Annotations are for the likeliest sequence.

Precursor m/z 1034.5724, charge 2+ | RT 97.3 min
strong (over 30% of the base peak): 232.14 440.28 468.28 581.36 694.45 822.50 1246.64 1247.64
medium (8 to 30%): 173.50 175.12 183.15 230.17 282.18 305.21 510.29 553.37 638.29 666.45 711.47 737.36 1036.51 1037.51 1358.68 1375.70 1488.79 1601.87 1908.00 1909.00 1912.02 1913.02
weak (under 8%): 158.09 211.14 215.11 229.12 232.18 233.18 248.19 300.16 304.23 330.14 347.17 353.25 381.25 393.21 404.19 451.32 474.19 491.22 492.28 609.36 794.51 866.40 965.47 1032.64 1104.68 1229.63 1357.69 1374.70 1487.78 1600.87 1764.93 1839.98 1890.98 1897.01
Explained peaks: 175.12 y1 +R, 232.14 y2 +G, 347.17 y3 +D, 404.19 y4 +G, 491.22 y5 +S, 638.29 y6 +F, 737.36 y7 +V, 866.40 y8 +E, 965.47 y9 +V, 1036.51 y10 +A, 1246.64 y12 +PI, 1374.70 y13 +Q, 1487.78 y14 +L, 1600.87 y15 +L, 468.28 b1 +[TMTpro]-Y, 581.36 b2 +L, 694.45 b3 +L, 822.50 b4 +Q, 1032.64 b6 +PI, 158.09 y1-NH3, 215.11 y2-NH3, 330.14 y3-NH3, 474.19 y5-NH3, 440.28 a1, 553.37 a2, 666.45 a3, 794.51 a4, 183.15 int(PI-CO), 211.14 int(PI), 229.12 int(VE), 282.18 int(PIA), 300.16 int(AVE), 381.25 int(PIAV), 510.29 int(PIAVE), 609.36 int(PIAVEV), 305.21 whole tag, 1037.51 y10 13C
First choice: [TMTpro]-YLLQPIAVEVFSGDGR
How sure: very strong
Mods: a TMTpro tag on the N-terminus
Precursor error: -1.1 ppm
Measured neutral mass: 2067.130 Da
Residues the ladder does not order: P5-I6

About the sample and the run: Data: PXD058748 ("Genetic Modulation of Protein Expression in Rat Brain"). Material from Rattus norvegicus was analysed. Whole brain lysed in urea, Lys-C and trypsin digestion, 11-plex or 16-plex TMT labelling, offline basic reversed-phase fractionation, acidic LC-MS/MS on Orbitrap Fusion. Experimental condition: material: whole brain. The proteins underwent trypsin digestion. The mass spectrometer used was Orbitrap Fusion, with HCD as the fragmentation method.